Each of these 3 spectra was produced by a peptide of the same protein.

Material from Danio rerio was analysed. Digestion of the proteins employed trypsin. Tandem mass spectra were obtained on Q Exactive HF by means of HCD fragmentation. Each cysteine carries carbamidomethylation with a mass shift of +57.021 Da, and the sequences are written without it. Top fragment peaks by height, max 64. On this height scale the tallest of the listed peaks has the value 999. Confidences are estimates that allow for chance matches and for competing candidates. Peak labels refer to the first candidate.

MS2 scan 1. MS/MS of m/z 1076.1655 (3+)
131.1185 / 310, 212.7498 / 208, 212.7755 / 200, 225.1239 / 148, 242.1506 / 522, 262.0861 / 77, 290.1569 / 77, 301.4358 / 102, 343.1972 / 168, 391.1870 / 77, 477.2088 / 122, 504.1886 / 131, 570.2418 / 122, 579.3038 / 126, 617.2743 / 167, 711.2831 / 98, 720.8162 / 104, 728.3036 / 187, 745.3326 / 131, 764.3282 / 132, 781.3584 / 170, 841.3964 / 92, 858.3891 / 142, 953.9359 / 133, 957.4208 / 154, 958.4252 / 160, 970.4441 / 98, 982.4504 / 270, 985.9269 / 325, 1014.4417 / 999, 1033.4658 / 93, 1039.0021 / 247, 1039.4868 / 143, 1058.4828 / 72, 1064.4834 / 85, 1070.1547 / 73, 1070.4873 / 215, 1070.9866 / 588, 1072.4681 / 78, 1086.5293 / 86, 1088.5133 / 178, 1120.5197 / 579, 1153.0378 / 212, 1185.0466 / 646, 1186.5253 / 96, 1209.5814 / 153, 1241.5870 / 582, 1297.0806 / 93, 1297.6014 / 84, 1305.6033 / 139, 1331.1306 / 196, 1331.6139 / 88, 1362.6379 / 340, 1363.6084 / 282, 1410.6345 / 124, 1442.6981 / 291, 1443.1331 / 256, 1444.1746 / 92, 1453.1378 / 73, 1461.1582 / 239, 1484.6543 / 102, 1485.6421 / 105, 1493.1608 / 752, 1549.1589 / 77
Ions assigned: {"y20++": 1014.4417, "y28++": 1493.1608, "y23++": 1185.0466, "y21++": 1070.9866, "y24++": 1241.5870, "y22++": 1120.5197, "b2": 242.1506, "y26++": 1362.6379, "y19++": 985.9269, "p-NH3+++": 1070.4873, "y23-CH4SO++": 1153.0378, "b6-NH3": 728.3036, "y22-CH4SO++": 1088.5133, "y6": 781.3584, "b3": 343.1972, "b5": 617.2743, "y18++": 957.4208, "y24-CH4SO++": 1209.5814, "b2-NH3": 225.1239, "y25++": 1305.6033, "y19-CH4SO++": 953.9359, "y14++": 764.3282, "int. QTCN": 504.1886, "b6": 745.3326, "y4": 579.3038, "y8++": 477.2088, "y10++": 570.2418, "y13++": 720.8162, "y28-NH3++": 1484.6543, "b8-NH3": 970.4441, "y25-NH3++": 1297.0806, "b7-NH3": 841.3964, "b9": 1086.5293, "int. TC": 262.0861, "y4++": 290.1569, "y6++": 391.1870, "p-H2O+++": 1070.1547}
Proposed sequence: LQTCNQLEVLGGPTSTSGPFGEGDSDTM(+15.99)RR, 0.99

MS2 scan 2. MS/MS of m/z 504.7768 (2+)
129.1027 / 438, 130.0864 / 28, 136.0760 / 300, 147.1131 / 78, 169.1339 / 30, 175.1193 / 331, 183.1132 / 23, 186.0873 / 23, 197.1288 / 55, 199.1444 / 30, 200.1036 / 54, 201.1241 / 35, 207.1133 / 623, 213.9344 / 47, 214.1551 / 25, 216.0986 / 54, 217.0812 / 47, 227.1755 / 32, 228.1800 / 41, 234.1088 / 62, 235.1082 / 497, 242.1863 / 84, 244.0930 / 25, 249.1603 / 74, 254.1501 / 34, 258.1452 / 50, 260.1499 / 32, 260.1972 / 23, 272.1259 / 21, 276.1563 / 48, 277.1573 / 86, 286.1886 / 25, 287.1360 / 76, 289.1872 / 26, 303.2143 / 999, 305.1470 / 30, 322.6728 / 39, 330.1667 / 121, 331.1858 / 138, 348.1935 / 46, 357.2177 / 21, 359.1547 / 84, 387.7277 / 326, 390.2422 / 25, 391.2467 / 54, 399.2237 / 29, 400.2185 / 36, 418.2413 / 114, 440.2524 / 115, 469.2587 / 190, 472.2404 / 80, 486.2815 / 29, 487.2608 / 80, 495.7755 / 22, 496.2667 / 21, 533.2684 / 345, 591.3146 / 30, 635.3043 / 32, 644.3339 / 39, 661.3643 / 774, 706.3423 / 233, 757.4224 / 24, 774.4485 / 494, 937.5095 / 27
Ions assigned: {"y2": 303.2143, "y5": 661.3643, "a2": 207.1133, "b2": 235.1082, "y6": 774.4485, "y4": 533.2684, "y1": 175.1193, "y6++": 387.7277, "immonium Y": 136.0760, "b6": 706.3423, "y7++": 469.2587, "y5++": 331.1858, "y3": 418.2413, "int. YI": 277.1573, "int. KDD": 359.1547, "int. IK": 242.1863, "int. IKDD": 472.2404, "int. YI-CO": 249.1603, "b3": 348.1935, "y5-NH3": 644.3339, "y5-NH3++": 322.6728, "b5": 591.3146, "y7": 937.5095, "y2-NH3": 286.1886, "y6-NH3": 757.4224, "p-H2O++": 495.7755, "p-NH3++": 496.2667}
Proposed sequence: AYIKDDKR, 0.99

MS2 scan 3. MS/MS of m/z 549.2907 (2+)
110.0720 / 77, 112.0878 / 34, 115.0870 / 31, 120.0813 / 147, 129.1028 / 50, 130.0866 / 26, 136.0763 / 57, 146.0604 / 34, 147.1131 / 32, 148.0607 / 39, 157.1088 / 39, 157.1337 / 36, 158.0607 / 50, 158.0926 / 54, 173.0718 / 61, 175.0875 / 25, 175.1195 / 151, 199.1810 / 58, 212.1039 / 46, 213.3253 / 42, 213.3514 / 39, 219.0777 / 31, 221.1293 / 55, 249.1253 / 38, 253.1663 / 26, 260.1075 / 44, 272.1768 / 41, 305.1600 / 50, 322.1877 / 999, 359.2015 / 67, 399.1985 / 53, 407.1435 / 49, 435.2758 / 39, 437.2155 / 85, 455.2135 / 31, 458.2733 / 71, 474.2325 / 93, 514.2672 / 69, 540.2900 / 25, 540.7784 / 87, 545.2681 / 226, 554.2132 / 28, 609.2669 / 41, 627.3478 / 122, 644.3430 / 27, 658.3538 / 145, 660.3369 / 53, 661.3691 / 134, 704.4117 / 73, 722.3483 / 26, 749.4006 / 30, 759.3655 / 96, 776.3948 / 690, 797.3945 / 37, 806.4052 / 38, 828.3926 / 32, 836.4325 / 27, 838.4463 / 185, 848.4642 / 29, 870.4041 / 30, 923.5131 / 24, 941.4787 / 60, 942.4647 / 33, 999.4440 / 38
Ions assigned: {"y2": 322.1877, "b6": 776.3948, "y1": 175.1195, "immonium F": 120.0813, "b5": 661.3691, "b6-NH3": 759.3655, "p-NH3++": 540.7784, "y3": 437.2155, "y7": 941.4787, "immonium Y": 136.0763, "y1-NH3": 158.0926, "y2-NH3": 305.1600, "y1-H2O": 157.1088, "immonium R-NH3": 112.0878, "y6": 828.3926, "b5-NH3": 644.3430, "b2-NH3": 253.1663, "p-H2O++": 540.2900}
Proposed sequence: RLLYDDFR, 0.99

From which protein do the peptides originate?
Alpha-mannosidase (man2b1, A0A8M2BH83).

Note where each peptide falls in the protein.
LQTCNQLEVLGGPTSTSGPFGEGDSDTMRR (390-419), AYIKDDKR (764-771), RLLYDDFR (798-805).

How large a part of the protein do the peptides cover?
46 of 984 residues, which is 5%.